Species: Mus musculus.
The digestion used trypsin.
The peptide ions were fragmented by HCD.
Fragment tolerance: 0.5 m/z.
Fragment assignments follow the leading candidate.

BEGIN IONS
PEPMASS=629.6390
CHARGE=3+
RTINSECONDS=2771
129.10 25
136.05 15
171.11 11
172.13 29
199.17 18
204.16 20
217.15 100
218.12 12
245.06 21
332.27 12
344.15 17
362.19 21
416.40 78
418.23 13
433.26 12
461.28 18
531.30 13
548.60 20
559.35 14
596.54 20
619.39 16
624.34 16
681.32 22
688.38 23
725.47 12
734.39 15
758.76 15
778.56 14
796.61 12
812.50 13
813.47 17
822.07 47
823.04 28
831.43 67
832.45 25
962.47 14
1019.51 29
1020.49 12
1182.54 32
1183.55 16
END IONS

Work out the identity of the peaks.
y2 +GK 204.16, y3 +K 332.27, y4 +E 461.28, y6 +GT 619.39, y7 +D 734.39, y8 +P 831.43, y8 2+ 416.40, y9 +M 962.47, y10 +G 1019.51, y11 +Y 1182.54, y15 2+ 822.07, y15 3+ 548.60, b2 +ML 245.06, b14 2+ 778.56, y1-H2O 129.10, a2 217.15, Y immonium 136.05, y8 M+1 832.45, y10 M+1 1020.49, y11 M+1 1183.55

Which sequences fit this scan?
MLPTYVYGMPDGTEKGK
Conf.: very high, 99%

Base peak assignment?
m/z 217.15 corresponds to a2, i.e. the first 2 residues (ML), charge 1+, minus CO.